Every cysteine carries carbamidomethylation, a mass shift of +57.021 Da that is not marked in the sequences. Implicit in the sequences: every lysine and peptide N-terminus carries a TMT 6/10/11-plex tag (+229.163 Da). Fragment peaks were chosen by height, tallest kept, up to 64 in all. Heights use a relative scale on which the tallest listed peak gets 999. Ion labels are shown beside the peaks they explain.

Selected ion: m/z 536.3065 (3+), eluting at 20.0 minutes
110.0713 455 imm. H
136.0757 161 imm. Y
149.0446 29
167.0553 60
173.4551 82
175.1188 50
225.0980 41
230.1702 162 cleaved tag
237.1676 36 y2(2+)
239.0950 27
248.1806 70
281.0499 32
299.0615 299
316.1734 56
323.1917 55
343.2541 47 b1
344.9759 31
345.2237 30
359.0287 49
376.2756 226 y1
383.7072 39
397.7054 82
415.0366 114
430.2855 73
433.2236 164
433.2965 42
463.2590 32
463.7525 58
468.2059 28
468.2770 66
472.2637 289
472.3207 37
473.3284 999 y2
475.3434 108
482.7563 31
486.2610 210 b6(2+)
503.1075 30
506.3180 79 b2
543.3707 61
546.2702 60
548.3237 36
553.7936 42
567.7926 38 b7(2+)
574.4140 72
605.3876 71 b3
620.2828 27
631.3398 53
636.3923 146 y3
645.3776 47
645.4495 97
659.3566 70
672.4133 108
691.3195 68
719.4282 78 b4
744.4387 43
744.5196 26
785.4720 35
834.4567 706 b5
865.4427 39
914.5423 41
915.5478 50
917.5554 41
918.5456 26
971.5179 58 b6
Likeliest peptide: LYVNDHYPK, high, 99%
Mass error: +3.5 ppm
Backbone bonds with an ion: 8 of 8
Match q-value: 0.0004
From protein: F-actin-capping protein subunit alpha-3 (CAPZA3, Q96KX2)
Location: 127-135
Neutral mass: 1605.898 Da
Stretches of unproven order: none

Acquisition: In terms of species, the sample is from Homo sapiens. The sample: material: sperm from semen; clinical group: normal. Cleavage enzyme: trypsin. Recorded with HCD fragmentation (instrument: Orbitrap Fusion).